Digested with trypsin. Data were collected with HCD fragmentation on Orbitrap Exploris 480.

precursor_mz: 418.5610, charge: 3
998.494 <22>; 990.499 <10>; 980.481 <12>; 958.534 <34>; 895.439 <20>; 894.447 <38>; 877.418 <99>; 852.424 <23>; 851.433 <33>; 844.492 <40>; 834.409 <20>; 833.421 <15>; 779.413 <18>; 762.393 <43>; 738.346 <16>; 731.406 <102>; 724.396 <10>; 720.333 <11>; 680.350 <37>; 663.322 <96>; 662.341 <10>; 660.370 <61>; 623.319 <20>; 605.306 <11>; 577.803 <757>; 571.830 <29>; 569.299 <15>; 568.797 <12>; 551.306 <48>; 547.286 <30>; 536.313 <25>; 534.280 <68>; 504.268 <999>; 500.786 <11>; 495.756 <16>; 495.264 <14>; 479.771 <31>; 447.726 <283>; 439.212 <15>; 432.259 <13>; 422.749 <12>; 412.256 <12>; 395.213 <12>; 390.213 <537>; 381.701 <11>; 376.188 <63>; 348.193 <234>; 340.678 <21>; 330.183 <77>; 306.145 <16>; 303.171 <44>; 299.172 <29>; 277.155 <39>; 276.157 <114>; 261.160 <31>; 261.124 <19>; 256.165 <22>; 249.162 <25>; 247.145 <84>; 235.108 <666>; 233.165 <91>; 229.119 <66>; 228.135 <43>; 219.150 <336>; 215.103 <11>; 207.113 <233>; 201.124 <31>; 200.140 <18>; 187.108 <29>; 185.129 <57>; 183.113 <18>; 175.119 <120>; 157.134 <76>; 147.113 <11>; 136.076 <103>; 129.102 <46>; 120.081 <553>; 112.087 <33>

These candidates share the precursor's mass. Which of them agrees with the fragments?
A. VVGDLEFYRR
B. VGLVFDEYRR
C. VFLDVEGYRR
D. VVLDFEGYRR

C. b and y ions with a match: 4 for A, 4 for B, 12 for C and 6 for D.

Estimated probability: 0.99
Peak annotations: imm R-NH3 112.09 | imm F 120.08 | imm Y 136.08 | y1 175.12 | internal DV-CO 187.11 | internal LD-CO 201.12 | internal DV 215.10 | a2 219.15 | internal LD 229.12 | internal FL-CO 233.17 | b2 247.15 | internal FL 261.16 | y4^2 276.16 | y5^2 340.68 | internal FLD 376.19 | y6-NH3^2 381.70 | y6^2 390.21 | y7-NH3^2 439.21 | y7^2 447.73 | y8-H2O^2 495.26 | y8-NH3^2 495.76 | y8^2 504.27 | y4-NH3 534.28 | y4 551.31 | y9-H2O^2 568.80 | y9-H2O^2+i 569.30 | y9^2 577.80 | y5-H2O 662.34 | y5-NH3 663.32 | y5 680.35 | y6-NH3 762.39 | y6 779.41 | y7-NH3 877.42 | y7 894.45 | y8-NH3 990.50